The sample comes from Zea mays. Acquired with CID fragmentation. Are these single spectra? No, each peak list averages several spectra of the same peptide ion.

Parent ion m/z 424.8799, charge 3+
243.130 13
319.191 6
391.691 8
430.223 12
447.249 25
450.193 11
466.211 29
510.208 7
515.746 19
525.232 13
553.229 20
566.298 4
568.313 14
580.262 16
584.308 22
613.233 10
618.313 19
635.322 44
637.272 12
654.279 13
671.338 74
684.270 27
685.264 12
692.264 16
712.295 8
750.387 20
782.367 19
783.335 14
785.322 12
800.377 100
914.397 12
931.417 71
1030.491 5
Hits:
#1 LEVMESHQATK - very strong
Modifications: none
Calculated monoisotopic mass: 1271.6180 Da
Share of listed intensity explained: 61%
Backbone bonds with an ion: 8 of 10
Stretches of unproven order: A9-K11
Explained peaks:
mz,ion
800.38,y(7)
671.34,y(6)
931.42,y(8)
466.21,y(8)(2+)
447.25,y(4)
584.31,y(5)
782.37,y(7)-H2O
515.75,y(9)(2+)
580.26,y(10)(2+)
243.13,b(2)
914.40,y(8)-NH3
430.22,y(4)-NH3
391.69,y(7)-H2O(2+)
319.19,y(3)
1030.49,y(9)
566.30,y(5)-H2O